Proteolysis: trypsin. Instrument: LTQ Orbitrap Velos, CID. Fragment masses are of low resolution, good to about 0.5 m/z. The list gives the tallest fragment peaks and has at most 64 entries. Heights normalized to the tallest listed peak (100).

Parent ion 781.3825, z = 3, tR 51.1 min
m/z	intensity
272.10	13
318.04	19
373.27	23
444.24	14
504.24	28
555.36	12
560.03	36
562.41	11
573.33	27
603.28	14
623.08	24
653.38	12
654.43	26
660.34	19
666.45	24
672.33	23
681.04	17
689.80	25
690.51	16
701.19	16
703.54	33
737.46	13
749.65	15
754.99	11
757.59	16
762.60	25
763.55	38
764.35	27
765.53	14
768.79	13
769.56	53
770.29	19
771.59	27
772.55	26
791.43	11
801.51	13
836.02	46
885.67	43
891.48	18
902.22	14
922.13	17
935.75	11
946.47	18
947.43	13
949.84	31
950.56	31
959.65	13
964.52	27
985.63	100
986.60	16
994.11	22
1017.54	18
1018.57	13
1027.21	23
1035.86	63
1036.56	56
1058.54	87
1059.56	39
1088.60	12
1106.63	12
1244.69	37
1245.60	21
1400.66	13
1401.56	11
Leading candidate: TDHEAVVQQDLAAYEVEATPR (confidence 0.99)
Calculated monoisotopic mass: 2341.1186 Da; Precursor error: +3.0 ppm; Explained intensity: 43%; Neutral mass: 2341.126 Da
Assigned peaks:
272.10	13	y_2
318.04	19	unassigned
373.27	23	y_3
444.24	14	y_4
504.24	28	unassigned
555.36	12	y_5-H2O
560.03	36	unassigned
562.41	11	b_10++
573.33	27	y_5
603.28	14	unassigned
623.08	24	unassigned
653.38	12	b_6
654.43	26	b_12++ or y_6-H2O
660.34	19	unassigned
666.45	24	unassigned
672.33	23	y_6
681.04	17	b_13-H2O++
689.80	25	b_13++
690.51	16	unassigned
701.19	16	unassigned
703.54	33	unassigned
737.46	13	unassigned
749.65	15	unassigned
754.99	11	unassigned
757.59	16	unassigned
762.60	25	b_14-H2O++
763.55	38	unassigned
764.35	27	unassigned
765.53	14	unassigned
768.79	13	unassigned
769.56	53	unassigned
770.29	19	unassigned
771.59	27	b_14++
772.55	26	unassigned
791.43	11	unassigned
801.51	13	y_7
836.02	46	b_15++
885.67	43	b_16++
891.48	18	unassigned
902.22	14	unassigned
922.13	17	unassigned
935.75	11	unassigned
946.47	18	y_8-H2O
947.43	13	y_8-H2O 13C
949.84	31	b_17++
950.56	31	unassigned
959.65	13	unassigned
964.52	27	y_8
985.63	100	b_18++
986.60	16	unassigned
994.11	22	unassigned
1017.54	18	y_9-H2O
1018.57	13	y_9-H2O 13C
1027.21	23	b_19-H2O++
1035.86	63	b_19++ or y_9
1036.56	56	unassigned
1058.54	87	unassigned
1059.56	39	unassigned
1088.60	12	unassigned
1106.63	12	y_10
1244.69	37	unassigned
1245.60	21	unassigned
1400.66	13	unassigned
1401.56	11	unassigned